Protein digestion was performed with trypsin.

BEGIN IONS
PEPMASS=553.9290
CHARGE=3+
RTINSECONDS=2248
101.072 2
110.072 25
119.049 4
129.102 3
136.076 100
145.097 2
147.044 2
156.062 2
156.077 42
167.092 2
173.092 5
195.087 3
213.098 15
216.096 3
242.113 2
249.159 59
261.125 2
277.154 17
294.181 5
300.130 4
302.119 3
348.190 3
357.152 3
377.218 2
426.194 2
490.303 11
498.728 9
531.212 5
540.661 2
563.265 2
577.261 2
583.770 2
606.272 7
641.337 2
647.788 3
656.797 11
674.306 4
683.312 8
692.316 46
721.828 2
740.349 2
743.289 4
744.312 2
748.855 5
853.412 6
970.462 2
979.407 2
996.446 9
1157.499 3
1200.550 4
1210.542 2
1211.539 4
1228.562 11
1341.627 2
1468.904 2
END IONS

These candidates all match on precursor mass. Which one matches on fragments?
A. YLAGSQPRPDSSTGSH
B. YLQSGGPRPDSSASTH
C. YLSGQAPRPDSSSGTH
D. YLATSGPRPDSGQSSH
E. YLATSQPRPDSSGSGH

E fits best.

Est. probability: 99%
Labelled peaks: imm(Y) (136.08); a2 (249.16); y14^2 (692.32); y1 (156.08); imm(H) (110.07); b2 (277.15); y2 (213.10); y13^2 (656.80); y10 (996.45); y10^2 (498.73); y14-H2O^2 (683.31); y12^2 (606.27); y15^2 (748.86); internal AT (173.09); y6 (531.21); y12 (1211.54); y8 (743.29); y3 (300.13); y4 (357.15); y13-H2O^2 (647.79); y2-H2O (195.09); internal SQ (216.10); b3 (348.19); y15-NH3^2 (740.35); imm(Q) (101.07); internal AT-CO (145.10)